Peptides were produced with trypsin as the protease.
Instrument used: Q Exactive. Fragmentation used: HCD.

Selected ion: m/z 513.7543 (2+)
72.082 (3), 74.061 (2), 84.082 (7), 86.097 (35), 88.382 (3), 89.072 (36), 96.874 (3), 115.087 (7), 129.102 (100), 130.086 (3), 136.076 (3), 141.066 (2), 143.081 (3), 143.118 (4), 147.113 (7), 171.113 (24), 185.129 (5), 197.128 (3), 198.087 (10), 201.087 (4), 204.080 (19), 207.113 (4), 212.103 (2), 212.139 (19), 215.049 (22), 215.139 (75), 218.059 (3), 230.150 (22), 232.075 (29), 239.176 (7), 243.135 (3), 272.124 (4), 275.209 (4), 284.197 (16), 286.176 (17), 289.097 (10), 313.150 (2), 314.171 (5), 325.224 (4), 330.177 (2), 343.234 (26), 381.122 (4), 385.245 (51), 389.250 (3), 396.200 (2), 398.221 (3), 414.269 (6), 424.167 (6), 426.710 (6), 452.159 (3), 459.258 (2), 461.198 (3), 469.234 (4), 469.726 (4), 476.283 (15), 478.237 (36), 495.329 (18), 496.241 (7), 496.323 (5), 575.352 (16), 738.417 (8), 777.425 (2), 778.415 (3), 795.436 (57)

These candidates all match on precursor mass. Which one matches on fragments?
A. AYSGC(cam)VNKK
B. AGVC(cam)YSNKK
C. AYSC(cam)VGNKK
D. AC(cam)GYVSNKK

Option: D; peptide: AC(cam)GYVSNKK.

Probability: 99%
What each peak is: 147.113 -> y1 +K, 275.209 -> y2 +K, 389.250 -> y3 +N, 476.283 -> y4 +S, 575.352 -> y5 +V, 738.417 -> y6 +Y, 795.436 -> y7 +G, 398.221 -> y7(2+), 478.237 -> y8(2+) +C(cam), 232.075 -> b2 +AC(cam), 289.097 -> b3 +G, 452.159 -> b4 +Y, 129.102 -> y1-18, 130.086 -> y1-17, 459.258 -> y4-17, 777.425 -> y7-18, 778.415 -> y7-17, 469.234 -> y8-18(2+), 469.726 -> y8-17(2+), 204.080 -> a2, 424.167 -> a4, 330.177 -> internal-SNK, 381.122 -> internal-C(cam)GY, 72.082 -> immonium V, 84.082 -> immonium K-17, 136.076 -> immonium Y